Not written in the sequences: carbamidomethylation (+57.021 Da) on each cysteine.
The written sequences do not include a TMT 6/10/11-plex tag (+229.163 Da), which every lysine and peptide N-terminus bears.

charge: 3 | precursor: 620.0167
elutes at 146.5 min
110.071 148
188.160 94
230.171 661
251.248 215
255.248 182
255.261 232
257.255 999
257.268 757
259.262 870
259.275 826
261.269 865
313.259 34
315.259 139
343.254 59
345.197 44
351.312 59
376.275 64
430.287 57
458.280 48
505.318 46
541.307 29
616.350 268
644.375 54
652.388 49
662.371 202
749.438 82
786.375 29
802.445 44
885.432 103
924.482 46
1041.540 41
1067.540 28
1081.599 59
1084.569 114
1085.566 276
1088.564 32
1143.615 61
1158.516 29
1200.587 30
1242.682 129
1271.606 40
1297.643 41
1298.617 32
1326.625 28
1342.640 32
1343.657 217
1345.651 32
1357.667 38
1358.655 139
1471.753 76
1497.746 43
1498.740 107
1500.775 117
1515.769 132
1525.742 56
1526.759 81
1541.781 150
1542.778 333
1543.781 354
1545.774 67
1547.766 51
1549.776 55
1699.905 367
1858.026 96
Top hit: unknown

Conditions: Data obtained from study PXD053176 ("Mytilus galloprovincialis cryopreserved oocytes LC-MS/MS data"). Sampled organism(s): Mytilus galloprovincialis. Recorded for this sample: material: oocytes; multiplexed conditions: seawater control, DMSO 1.5 M, ethylene glycol 1.5 M, each cryoprotectant with flash freezing or monitored slow freezing; fraction: 6. The protein sample was treated with trypsin for digestion. The measurements were made on LTQ Orbitrap Elite.